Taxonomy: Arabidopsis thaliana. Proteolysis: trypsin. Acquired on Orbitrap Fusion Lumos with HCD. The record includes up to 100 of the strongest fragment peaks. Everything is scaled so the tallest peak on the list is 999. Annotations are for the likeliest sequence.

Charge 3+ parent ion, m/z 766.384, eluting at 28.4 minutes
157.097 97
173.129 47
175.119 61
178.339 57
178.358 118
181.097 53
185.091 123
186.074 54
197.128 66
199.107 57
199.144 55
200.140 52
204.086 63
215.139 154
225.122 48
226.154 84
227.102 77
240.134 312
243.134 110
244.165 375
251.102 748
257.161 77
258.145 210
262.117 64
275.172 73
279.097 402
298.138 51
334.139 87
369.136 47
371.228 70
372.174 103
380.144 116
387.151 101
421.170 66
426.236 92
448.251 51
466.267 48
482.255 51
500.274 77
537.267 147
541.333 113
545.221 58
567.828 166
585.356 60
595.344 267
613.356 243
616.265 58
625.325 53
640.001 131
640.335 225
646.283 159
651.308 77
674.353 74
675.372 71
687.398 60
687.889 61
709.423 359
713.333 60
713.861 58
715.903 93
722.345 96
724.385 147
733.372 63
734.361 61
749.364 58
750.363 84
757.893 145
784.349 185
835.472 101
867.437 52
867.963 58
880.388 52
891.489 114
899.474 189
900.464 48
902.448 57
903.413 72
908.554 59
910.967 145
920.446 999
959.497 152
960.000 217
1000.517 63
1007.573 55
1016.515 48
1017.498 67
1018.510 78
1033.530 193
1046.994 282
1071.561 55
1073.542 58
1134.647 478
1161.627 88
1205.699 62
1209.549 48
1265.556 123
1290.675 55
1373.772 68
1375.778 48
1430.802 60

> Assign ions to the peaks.
226.15  y2-H2O
240.13  PAA internal
244.17  y2
251.10  a2
279.10  b2
298.14  APE internal
380.14  b3
387.15  PSSD internal
426.24  PEAK internal
466.27  PAPSL internal
541.33  y5
545.22  PSSDTG internal
567.83  y11 2+
595.34  y6-NH3
640.00  y20 3+
640.34  y20 3+ 13C
709.42  y7
715.90  y15 2+
908.55  y9
910.97  y19 2+
959.50  y20 2+
960.00  y20 2+ 13C
1134.65  y11
1373.77  y14
1430.80  y15

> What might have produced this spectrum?
DYTPSSDTGPAAPEAKPAPSLPK
Posterior probability: 0.99
Probably co-isolated: ELEKLPTANFDQK (2+), giving b2 243.13, y2 275.17, b3 372.17, b4 500.27, y4 537.27, b5 613.36, y5 651.31, y6 722.35, y8 920.45, y9 1033.53, y10 1161.63